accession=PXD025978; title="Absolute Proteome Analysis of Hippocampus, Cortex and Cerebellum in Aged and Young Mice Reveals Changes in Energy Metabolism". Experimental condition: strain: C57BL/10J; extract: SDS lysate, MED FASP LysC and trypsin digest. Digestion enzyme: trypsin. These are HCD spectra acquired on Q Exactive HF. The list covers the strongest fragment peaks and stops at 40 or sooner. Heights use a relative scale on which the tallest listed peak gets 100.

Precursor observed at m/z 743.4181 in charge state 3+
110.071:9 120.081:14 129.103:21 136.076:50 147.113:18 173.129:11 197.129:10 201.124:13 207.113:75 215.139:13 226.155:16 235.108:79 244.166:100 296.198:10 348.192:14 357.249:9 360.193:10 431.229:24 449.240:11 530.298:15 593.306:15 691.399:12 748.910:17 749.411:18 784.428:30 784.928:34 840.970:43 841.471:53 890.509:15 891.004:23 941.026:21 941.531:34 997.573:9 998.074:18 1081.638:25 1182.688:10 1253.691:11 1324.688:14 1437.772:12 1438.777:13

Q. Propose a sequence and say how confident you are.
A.
1) AYLTVLADQATPTN[Deamidated]RLAALPK (0.85)

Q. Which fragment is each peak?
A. y1-18 (129.103); immonium Y (136.076); y1 (147.113); int. TV-28 (173.129); int. LT-18 (197.129); int. TV (201.124); a2 (207.113); int. LT (215.139); y2-18 (226.155); b2 (235.108); y2 (244.166); b3 (348.192); y3 (357.249); b4-18 (431.229); b4 (449.240); b5-18 (530.298); y13^2 (691.399); y14^2 (748.910); y14^2 isotope (749.411); y15^2 (784.428); y15^2 isotope (784.928); y16^2 (840.970); y16^2 isotope (841.471); y17^2 (890.509); y17^2 isotope (891.004); y18^2 (941.026); y18^2 isotope (941.531); y19^2 (997.573); y19^2 isotope (998.074); y10 (1081.638); y11 (1182.688)

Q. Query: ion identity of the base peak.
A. That's y2 at m/z 244.166, in other words the last 2 residues (PK), charge 1+.

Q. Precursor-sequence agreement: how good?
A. Compared with the calculated m/z (743.4144), the error amounts to +5.0 ppm.

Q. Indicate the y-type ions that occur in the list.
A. y1, y2, y3, y10, y11, y13, y14, y15, y16, y17, y18 and y19.

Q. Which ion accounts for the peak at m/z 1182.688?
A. mz=1182.688; ion=y11; description=the last 11 residues (TPTNRLAALPK), charge 1+